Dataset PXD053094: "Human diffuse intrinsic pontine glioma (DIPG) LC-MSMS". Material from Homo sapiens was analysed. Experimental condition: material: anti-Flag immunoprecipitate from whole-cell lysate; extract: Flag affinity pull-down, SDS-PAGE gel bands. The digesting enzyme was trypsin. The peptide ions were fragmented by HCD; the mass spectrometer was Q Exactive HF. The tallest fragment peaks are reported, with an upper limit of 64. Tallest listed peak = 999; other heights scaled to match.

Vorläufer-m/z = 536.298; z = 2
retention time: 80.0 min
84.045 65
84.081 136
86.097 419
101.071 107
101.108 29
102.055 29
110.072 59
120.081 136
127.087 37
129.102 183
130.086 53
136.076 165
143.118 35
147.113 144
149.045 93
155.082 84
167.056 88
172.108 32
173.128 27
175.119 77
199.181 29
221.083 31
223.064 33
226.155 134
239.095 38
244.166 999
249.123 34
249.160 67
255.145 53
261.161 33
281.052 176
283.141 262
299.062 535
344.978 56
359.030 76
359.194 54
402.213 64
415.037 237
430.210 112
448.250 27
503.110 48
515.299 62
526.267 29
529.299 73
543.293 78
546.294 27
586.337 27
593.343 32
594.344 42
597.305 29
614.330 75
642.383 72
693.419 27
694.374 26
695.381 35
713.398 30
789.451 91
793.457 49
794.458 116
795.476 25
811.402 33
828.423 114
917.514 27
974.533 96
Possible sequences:
  PGQFLAVDPK (high, 99%)
Chemical formula: C50H78N12O14 | Matched intensity: 62% | Backbone bonds with an ion: 9 of 9 | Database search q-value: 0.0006 | Protein: Splicing factor 3B subunit 3 (SF3B3, Q15393) | Cleavage: one end was not made by the enzyme
Peak annotations:
147.113 y1
244.166 y2
359.194 y3
529.299 y5
642.383 y6
789.451 y7
917.514 y8
974.533 y9
155.082 b2
283.141 b3
430.210 b4
543.293 b5
614.330 b6
713.398 b7
828.423 b8
129.102 y1-H2O
130.086 y1-NH3
226.155 y2-H2O
526.267 b5-NH3
597.305 b6-NH3
811.402 b8-NH3
127.087 a2
255.145 a3
402.213 a4
515.299 a5
586.337 a6
261.161 internal FL
84.045 Q-NH3 immonium
84.081 K-NH3 immonium
86.097 L/I immonium
101.071 Q immonium
101.108 K immonium
120.081 F immonium